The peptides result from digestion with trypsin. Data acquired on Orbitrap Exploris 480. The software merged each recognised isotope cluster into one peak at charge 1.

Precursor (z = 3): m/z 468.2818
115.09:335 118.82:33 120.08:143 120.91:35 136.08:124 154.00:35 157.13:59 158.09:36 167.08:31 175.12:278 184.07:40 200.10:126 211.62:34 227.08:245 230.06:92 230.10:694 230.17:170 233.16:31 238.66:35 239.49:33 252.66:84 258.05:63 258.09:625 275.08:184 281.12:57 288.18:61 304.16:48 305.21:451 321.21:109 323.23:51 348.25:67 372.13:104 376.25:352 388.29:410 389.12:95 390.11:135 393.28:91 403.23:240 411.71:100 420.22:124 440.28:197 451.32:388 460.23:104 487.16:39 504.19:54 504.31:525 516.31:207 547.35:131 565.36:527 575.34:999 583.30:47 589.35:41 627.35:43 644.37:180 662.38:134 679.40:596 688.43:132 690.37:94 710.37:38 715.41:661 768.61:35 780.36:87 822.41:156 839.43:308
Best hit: [TMTpro]-AQALAQLVER
ID confidence: 99%
Not ruled out: none
Modified residues: a TMTpro tag on the N-terminus
Molecular formula: C55[13C]7H108N16[15N]2O18
Precursor error: -2.1 ppm
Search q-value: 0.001
Order not fixed by the main ion series: none
Peak identities:
115.09 335 unassigned
118.82 33 unassigned
120.08 143 unassigned
120.91 35 unassigned
136.08 124 unassigned
154.00 35 unassigned
157.13 59 unassigned
158.09 36 y1-NH3
167.08 31 unassigned
175.12 278 y1
184.07 40 unassigned
200.10 126 unassigned
211.62 34 unassigned
227.08 245 unassigned
230.06 92 unassigned
230.10 694 unassigned
230.17 170 unassigned
233.16 31 unassigned
238.66 35 unassigned
239.49 33 unassigned
252.66 84 unassigned
258.05 63 unassigned
258.09 625 unassigned
275.08 184 unassigned
281.12 57 unassigned
288.18 61 unassigned
304.16 48 y2
305.21 451 whole tag
321.21 109 unassigned
323.23 51 unassigned
348.25 67 a1
372.13 104 unassigned
376.25 352 b1
388.29 410 unassigned
389.12 95 unassigned
390.11 135 unassigned
393.28 91 unassigned
403.23 240 y3
411.71 100 unassigned
420.22 124 unassigned
440.28 197 unassigned
451.32 388 unassigned
460.23 104 unassigned
487.16 39 unassigned
504.19 54 unassigned
504.31 525 b2
516.31 207 y4
547.35 131 a3
565.36 527 unassigned
575.34 999 b3
583.30 47 unassigned
589.35 41 unassigned
627.35 43 y5-NH3
644.37 180 y5
662.38 134 unassigned
679.40 596 unassigned
688.43 132 b4
690.37 94 unassigned
710.37 38 unassigned
715.41 661 y6
768.61 35 unassigned
780.36 87 unassigned
822.41 156 unassigned
839.43 308 unassigned